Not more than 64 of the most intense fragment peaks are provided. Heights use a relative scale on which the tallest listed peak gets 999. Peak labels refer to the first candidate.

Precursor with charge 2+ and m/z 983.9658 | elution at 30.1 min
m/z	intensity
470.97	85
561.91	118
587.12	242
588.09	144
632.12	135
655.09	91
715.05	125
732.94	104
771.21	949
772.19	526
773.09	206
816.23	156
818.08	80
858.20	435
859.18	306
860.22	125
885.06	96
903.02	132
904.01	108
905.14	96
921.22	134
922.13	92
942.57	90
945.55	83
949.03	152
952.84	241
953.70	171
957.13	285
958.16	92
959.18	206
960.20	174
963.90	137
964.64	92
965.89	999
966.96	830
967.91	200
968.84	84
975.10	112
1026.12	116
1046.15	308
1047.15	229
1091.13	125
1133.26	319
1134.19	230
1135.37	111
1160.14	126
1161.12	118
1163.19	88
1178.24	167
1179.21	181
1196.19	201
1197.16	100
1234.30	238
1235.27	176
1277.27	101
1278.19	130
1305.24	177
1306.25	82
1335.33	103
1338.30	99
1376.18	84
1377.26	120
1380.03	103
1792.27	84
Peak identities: 587.12 is y5; 771.21 is y7 +PS; 858.20 is y8 +S; 959.18 is y9 +T; 1046.15 is y10 +S; 1133.26 is y11 +S; 1234.30 is y12 +T; 1305.24 is y13 +A; 818.08 is y16++ +EEA; 732.94 is b8; 921.22 is b10 +TS; 1196.19 is b13 +STS; 715.05 is b8-H2O; 903.02 is b10-H2O; 1091.13 is b12-H2O; 1178.24 is b13-H2O; 772.19 is y7 iso1; 859.18 is y8 iso1; 922.13 is b10 iso1; 1047.15 is y10 iso1; 1134.19 is y11 iso1; 1197.16 is b13 iso1; 1235.27 is y12 iso1; 1306.25 is y13 iso1
Plausible peptides:
* TSGSEEAATSSTSPSPTTLR | probable, 90%
PTMs: none | Elemental formula: C78H131N23O36 | Precursor mass error: +2.2 ppm | Explained intensity: 46%

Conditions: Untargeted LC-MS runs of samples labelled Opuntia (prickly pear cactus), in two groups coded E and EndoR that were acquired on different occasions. The protease here was trypsin. The experiment used CID for fragmentation. MS2 resolution: low (0.5 m/z tolerance).